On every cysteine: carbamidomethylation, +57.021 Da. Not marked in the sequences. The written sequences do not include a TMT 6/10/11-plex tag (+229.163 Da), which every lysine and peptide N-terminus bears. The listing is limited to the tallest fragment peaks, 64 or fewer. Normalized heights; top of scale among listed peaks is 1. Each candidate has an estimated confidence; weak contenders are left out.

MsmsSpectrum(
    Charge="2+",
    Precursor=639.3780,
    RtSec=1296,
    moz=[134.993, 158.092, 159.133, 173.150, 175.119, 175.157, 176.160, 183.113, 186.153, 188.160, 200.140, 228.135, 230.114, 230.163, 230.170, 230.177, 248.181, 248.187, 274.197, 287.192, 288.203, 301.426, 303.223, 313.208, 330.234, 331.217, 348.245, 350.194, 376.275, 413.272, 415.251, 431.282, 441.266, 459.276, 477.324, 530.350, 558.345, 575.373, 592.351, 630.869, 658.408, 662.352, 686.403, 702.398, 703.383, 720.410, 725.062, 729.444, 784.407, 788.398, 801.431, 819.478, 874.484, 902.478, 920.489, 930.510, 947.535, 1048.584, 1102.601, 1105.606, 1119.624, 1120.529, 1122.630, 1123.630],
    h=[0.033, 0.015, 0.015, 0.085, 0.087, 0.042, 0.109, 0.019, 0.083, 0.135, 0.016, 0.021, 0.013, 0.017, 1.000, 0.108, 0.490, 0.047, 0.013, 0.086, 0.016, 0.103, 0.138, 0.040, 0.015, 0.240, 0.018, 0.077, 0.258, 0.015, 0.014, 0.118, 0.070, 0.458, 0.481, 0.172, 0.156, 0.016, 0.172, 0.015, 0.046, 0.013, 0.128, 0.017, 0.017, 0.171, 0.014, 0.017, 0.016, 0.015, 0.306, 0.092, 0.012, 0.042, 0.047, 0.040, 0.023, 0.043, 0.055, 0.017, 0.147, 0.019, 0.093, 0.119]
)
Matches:
1. TQVQDTK, 0.99
Mods: only the fixed ones | Calculated mass: 1276.7393 Da | Precursor mass error: +1.7 ppm | Intensity explained: 65% | Protein match: Striatin-interacting proteins 2 (Strip2, Q8C9H6) | Residues: 99-105 | Order not fixed by the main ion series: none
Peak assignments:
230.170	intact tag
477.324	y2
459.276	b2
801.431	b5
376.275	y1
331.217	b1
592.351	y3
530.350	a3
720.410	y4
558.345	b3
303.223	a1
686.403	b4
431.282	a2
819.478	y5
441.266	b2-H2O
658.408	a4
902.478	b6
930.510	y6-NH3
947.535	y6
228.135	internal QV
703.383	y4-NH3
702.398	y4-H2O
784.407	b5-NH3
200.140	internal QV-CO
630.869	prec-NH3 2+
874.484	a6

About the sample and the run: The specimen is from Mus musculus. Conditions of this sample: run type: fraction series; material: hippocampus; time: 12 months of age; extract: RIPA-insoluble fraction (8 M urea, 2% SDS); tmt mix: wild type and N40K transgenic; fraction: 36. Proteolysis was carried out with trypsin. Instrument: Q Exactive HF, HCD.